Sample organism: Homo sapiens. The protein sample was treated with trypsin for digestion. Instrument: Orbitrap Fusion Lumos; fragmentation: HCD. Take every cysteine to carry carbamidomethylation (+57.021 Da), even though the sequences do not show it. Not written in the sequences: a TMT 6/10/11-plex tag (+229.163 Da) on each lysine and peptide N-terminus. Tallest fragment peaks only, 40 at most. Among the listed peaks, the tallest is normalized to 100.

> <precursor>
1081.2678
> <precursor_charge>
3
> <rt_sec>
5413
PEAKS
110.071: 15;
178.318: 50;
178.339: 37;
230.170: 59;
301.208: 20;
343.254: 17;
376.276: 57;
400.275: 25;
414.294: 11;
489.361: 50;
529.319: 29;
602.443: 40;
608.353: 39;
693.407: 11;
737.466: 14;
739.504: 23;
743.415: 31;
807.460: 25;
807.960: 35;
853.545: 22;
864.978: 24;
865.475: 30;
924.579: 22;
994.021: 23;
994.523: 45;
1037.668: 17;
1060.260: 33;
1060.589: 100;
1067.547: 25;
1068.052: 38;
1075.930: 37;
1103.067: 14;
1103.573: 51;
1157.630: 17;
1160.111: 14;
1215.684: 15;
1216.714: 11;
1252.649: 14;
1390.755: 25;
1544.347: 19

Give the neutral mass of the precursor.
The calculation (m/z − 1.00728) × 3 returns 3240.782 Da.

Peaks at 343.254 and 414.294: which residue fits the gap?
The distance between the peaks is 71.040, which fits the residue mass of alanine (A), 71.037.

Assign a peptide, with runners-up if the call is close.
  LADVDKDGLLDDEEFALANHLIK - 99%

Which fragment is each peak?
m/z 230.17: cleaved tag
m/z 376.28: y1
m/z 489.36: y2
m/z 994.52: b14++ isotope
m/z 602.44: y3
m/z 608.35: b7++
m/z 1068.05: b15++ isotope
m/z 807.96: b11++ isotope
m/z 743.42: b5
m/z 865.48: b12++ isotope
m/z 529.32: b3
m/z 1067.55: b15++
m/z 807.46: b11++
m/z 864.98: b12++
m/z 739.50: y4
m/z 994.02: b14++
m/z 924.58: y6
m/z 853.55: y5
m/z 343.25: b1
m/z 1037.67: y7
m/z 110.07: imm. H
m/z 1215.68: b7
m/z 1103.07: b16++
m/z 414.29: b2
m/z 693.41: b9++

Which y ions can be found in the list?
y1, y2, y3, y4, y5, y6 and y7.

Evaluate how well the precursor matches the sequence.
The theoretical value, m/z 1081.2690, yields a relative error of -1.1 ppm.

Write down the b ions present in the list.
b1, b2, b3, b5, b7, b9, b11, b12, b14, b15 and b16.